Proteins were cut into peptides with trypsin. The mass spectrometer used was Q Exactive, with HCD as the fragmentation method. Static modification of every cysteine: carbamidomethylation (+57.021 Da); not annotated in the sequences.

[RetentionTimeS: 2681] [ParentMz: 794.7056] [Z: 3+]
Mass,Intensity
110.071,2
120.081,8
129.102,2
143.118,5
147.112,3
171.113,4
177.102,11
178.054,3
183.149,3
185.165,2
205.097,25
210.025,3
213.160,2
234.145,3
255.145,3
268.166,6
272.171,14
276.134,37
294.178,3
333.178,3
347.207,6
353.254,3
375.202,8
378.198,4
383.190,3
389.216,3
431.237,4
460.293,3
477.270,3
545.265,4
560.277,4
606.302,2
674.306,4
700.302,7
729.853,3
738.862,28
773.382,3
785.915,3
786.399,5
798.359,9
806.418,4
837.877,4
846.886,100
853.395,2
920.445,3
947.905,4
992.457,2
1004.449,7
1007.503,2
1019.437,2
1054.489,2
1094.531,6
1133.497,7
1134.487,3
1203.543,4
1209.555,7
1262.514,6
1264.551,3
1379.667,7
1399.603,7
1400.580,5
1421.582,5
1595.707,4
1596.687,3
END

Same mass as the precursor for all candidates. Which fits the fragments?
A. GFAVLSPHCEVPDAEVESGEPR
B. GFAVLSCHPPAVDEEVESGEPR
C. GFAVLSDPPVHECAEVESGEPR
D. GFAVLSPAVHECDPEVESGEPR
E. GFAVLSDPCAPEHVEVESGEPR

The answer is C.

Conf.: 0.99
Ion assignments: y15 2+ 846.886; b3 276.134; b2 205.097; y2 272.171; a2 177.102; y14 2+ 798.359; imm(F) 120.081; b4 375.202; y10 1133.497; y12 1399.603; y18 2+ 1004.449; y12 2+ 700.302; a4 347.207; y11 1262.514; AV-CO internal 143.118; y15-H2O 2+ 837.877; y14 1595.707; y17 2+ 947.905; y5 545.265; AV internal 171.113; PPVH internal 431.237; y6 674.306; y7 773.382; y2-NH3 255.145; VL-CO internal 185.165; VL internal 213.160; imm(H) 110.071